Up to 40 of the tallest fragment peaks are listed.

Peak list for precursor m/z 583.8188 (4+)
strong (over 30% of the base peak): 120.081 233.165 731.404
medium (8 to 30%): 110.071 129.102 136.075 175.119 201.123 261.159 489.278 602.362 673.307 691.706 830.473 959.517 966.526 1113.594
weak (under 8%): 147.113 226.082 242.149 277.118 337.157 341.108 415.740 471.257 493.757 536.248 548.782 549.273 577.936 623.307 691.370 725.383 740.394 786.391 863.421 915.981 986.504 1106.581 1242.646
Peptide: LFLQGPKIAEEFEVELERGK, 99%
Modifications: none
Formula: C107H170N26O32
Theoretical neutral mass: 2331.2474 Da
Explained intensity: 71%
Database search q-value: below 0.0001
Protein match: Pyruvate carboxylase, mitochondrial (PC, P11498)
Protein's organism: Homo sapiens
Stretches of unproven order: L3-Q4, G5-E11, E17-G19
Identified fragments: 120.081 = imm F, 129.102 = y1-H2O, 147.113 = y1, 233.165 = a2, 242.149 = internal LQ, 261.159 = b2, 277.118 = internal EF, 415.740 = y7^2+, 471.257 = y8-H2O^2+, 489.278 = y4, 602.362 = y5, 691.370 = y18^3+, 691.706 = y18^3+ isotope, 731.404 = y6, 740.394 = y19^3+, 830.473 = y7, 915.981 = y16^2+, 959.517 = y8, 1106.581 = y9

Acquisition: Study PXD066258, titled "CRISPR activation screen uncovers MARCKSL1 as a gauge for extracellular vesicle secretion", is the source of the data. The sample under study is from Homo sapiens. Proteins were cut into peptides with trypsin. The method of fragmentation was HCD.